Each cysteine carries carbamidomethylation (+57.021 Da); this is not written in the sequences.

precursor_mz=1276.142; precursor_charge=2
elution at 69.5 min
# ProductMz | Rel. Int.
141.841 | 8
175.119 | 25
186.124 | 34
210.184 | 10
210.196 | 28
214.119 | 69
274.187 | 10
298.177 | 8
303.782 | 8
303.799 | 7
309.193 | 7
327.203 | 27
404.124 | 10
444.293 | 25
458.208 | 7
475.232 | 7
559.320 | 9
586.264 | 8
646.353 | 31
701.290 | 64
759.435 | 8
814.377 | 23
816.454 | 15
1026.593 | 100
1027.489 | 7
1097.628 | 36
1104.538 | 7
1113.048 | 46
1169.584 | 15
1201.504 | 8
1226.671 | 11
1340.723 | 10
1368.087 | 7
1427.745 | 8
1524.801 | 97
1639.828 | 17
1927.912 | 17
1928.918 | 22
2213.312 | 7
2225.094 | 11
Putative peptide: NVLPSLCQDPSNEAPLGISDAVVR (0.99)
Modifications: only the fixed ones
Formula: C108H179N31O38S
Residues the ladder does not order: N1-V2, P4-L6, C7-Q8, P15-L16, A21-V22
Matched peaks: 175.119 y1, 186.124 a2, 214.119 b2, 274.187 y2, 298.177 LPS internal, 309.193 b3-H2O, 327.203 b3, 404.124 CQD internal, 444.293 y4, 458.208 PSLC internal, 559.320 y5, 586.264 PSLCQ internal, 646.353 y6, 701.290 PSLCQD internal, 759.435 y7, 816.454 y8, 1026.593 y10, 1027.489 b9, 1097.628 y11, 1104.538 y21-NH3²⁺, 1113.048 y21²⁺, 1169.584 y22²⁺, 1226.671 y12, 1340.723 y13, 1427.745 y14, 1524.801 y15, 1639.828 y16, 1927.912 y18, 1928.918 y18+i, 2225.094 y21

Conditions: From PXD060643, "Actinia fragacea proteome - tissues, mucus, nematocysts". The sample under study is from Actinia fragacea. The sample: extract: SDT buffer protein extract, trypsin digest. Enzymatic digestion was performed using trypsin. Run on Q Exactive HF, fragmented with HCD.